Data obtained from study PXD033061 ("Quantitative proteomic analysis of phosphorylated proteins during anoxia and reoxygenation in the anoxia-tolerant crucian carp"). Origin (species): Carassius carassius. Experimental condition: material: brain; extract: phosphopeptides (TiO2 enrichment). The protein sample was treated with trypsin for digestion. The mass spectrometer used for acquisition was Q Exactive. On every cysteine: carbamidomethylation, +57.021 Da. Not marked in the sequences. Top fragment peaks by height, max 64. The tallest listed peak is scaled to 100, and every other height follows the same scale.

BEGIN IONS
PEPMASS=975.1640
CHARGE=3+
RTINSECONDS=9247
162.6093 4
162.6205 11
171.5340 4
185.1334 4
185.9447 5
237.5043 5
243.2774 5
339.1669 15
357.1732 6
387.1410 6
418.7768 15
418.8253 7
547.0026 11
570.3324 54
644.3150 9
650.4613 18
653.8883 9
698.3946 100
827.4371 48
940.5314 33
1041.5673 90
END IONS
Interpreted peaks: 570.3324 y5, 698.3946 y7 +GA, 827.4371 y8 +E, 940.5314 y9 +I, 1041.5673 y10 +T
Proposed peptide: LDLWNLNNDTEVPTASVTIEGAPALNR, 60%